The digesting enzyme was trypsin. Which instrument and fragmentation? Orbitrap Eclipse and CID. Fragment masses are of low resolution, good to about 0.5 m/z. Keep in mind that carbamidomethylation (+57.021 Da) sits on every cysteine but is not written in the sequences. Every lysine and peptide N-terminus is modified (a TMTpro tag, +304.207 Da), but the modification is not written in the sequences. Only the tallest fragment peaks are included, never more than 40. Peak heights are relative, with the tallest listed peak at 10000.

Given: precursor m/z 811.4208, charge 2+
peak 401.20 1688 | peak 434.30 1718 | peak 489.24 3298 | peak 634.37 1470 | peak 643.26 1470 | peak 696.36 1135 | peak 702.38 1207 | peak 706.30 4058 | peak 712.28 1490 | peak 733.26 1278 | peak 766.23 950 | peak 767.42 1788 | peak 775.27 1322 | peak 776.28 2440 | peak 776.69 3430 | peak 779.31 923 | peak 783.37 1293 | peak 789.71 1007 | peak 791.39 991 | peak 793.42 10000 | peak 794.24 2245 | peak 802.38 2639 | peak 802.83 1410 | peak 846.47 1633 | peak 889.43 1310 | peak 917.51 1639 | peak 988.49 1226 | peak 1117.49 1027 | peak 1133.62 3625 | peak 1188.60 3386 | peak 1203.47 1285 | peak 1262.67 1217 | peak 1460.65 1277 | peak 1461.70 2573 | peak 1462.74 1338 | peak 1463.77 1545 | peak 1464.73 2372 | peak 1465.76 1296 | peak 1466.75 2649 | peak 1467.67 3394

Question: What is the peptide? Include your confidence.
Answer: EAEVLATDEQGR
Certainty: 0.99

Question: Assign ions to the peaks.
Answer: y4 at 489.24; y7 at 776.28; y8 at 889.43; y9 at 988.49; y10 at 1117.49; y11 at 1188.60; b1 at 434.30; b3 at 634.37; b5 at 846.47; b6 at 917.51; b8 at 1133.62; b9 at 1262.67; precursor-H2O^2 at 802.38